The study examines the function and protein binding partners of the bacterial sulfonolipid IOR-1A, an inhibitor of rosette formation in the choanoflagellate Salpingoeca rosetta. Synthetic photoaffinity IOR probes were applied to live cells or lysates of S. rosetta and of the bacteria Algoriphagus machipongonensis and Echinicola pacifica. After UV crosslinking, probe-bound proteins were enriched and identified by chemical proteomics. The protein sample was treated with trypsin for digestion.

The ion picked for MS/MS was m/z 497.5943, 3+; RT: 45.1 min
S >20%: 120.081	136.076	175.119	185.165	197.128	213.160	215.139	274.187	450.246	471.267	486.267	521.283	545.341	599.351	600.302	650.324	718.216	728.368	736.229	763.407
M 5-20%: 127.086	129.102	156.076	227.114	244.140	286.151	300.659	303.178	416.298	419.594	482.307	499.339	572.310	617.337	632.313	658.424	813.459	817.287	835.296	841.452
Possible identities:
1) SRINEQLEAFQR | 0.99
Calculated monoisotopic mass: 1489.7637 Da | Matched intensity: 45% | Source protein: Eukaryotic translation initiation factor 3 subunit L (PTSG_10220, F2UQN3) | Residues: 198-209 | Measured neutral mass: 1489.761 Da | Order taken from the database: S1-R2, I3-N4
Peak identities:
y1	175.12
y2	303.18
y3	450.25
y4	521.28
y5	650.32
y6	763.41
b2	244.14
b4	471.27
b5++	300.66
b6	728.37
b7	841.45
y2-NH3	286.15
y5-H2O	632.31
b2-NH3	227.11
a7	813.46
immonium F	120.08